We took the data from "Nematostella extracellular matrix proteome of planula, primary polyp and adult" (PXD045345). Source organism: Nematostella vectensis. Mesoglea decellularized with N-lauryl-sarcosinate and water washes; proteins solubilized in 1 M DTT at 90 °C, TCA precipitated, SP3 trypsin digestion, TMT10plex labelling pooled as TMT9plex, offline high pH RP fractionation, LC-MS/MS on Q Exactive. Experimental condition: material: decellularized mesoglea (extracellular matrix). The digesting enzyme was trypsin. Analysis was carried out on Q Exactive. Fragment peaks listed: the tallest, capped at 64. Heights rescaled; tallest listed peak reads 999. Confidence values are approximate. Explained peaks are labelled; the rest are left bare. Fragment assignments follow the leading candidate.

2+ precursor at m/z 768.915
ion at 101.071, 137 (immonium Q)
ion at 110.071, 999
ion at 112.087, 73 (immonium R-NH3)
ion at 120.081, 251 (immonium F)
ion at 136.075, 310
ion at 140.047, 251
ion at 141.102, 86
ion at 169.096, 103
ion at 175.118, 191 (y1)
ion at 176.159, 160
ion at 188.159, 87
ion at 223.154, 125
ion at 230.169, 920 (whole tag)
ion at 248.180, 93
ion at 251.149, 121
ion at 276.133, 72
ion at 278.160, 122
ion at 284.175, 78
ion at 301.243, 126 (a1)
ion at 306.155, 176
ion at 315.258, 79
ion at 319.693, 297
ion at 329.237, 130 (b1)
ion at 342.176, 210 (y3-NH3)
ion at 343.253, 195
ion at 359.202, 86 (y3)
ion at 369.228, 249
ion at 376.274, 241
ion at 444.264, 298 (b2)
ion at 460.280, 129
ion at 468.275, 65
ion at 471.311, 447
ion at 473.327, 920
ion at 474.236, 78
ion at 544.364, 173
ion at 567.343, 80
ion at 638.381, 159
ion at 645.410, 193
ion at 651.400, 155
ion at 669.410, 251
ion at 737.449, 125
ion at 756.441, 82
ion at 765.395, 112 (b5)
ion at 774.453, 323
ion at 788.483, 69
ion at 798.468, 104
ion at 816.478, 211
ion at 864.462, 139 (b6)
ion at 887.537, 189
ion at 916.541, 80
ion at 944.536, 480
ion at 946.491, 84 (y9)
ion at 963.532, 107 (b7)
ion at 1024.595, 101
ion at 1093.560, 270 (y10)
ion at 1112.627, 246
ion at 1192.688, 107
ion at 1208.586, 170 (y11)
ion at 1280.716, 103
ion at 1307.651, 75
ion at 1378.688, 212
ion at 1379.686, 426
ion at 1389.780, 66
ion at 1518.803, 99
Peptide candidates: {"[+229.1629]-VDFSSVVSQPSR": 0.99}
Backbone bonds with an ion: 8 of 11
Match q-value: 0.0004
Protein match: Uncharacterized protein (NEMVEDRAFT_v1g215413, A7SPH4)
Position in protein: 433-444
Protein's organism: Nematostella vectensis
Observed mass: 1535.815 Da
Residues whose order the peaks leave open: S8-Q9, P10-S11